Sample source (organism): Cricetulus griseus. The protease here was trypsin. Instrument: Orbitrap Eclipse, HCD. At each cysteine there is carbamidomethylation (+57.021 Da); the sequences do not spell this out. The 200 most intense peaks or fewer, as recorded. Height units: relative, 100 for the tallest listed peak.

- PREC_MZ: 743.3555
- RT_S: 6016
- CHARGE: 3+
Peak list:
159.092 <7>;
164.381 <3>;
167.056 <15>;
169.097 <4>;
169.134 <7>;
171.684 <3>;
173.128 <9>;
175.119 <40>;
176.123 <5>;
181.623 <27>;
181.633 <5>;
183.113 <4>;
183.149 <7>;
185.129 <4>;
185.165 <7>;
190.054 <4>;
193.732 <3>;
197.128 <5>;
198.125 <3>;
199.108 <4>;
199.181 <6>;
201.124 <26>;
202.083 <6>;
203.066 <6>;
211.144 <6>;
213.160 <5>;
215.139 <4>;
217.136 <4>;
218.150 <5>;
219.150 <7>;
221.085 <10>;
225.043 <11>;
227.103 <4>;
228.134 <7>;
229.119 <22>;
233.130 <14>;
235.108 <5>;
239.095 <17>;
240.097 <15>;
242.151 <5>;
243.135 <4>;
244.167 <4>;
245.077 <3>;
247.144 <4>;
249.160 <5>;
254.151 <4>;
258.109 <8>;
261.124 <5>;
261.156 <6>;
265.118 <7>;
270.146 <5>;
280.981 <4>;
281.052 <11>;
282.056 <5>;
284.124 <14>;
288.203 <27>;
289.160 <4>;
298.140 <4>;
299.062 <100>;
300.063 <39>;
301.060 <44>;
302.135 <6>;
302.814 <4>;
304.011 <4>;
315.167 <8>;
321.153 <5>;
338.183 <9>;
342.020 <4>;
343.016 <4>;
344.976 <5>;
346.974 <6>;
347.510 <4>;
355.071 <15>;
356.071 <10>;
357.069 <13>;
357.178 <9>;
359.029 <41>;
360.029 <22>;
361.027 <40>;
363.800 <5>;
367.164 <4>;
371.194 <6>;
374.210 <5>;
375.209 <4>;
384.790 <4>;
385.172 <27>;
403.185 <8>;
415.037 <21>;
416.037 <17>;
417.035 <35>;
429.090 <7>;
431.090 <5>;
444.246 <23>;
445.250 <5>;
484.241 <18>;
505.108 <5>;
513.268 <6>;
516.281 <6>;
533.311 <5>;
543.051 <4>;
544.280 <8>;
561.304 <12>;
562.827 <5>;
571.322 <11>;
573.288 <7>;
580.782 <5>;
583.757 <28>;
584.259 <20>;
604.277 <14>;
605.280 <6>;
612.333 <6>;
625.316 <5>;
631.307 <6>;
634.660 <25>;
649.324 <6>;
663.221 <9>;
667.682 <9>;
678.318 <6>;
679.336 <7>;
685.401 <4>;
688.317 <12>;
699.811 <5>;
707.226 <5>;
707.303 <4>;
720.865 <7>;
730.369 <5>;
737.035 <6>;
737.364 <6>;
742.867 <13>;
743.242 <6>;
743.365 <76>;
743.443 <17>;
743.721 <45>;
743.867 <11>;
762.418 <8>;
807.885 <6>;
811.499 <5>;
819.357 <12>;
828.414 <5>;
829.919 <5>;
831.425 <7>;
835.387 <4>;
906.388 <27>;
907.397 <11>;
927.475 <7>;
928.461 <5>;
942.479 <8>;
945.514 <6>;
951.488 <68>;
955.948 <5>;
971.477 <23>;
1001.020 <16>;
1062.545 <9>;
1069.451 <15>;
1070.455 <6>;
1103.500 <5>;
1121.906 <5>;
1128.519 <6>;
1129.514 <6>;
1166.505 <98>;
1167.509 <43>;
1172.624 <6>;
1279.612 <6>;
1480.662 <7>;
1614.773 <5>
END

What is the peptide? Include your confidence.
DSVTVFVSNLPYSMDEPEAK
Estimated confidence: 0.99
Other contenders: nothing close

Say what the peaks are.
mz,ion
201.124,y_2-NH3
203.066,b_2
218.150,y_2
284.124,b_3-H2O
298.140,int PEA
302.135,b_3
315.167,int SNL
374.210,int LPY
385.172,b_4-H2O
403.185,b_4
444.246,y_4
445.250,y_4 isotope
484.241,b_5-H2O
573.288,y_5
583.757,y_10++
584.259,y_10++ isotope
631.307,b_6-H2O
649.324,b_6
688.317,y_6
819.357,y_7
906.388,y_8
907.397,y_8 isotope
1062.545,b_10
1069.451,y_9
1070.455,y_9 isotope
1166.505,y_10
1167.509,y_10 isotope
1480.662,y_13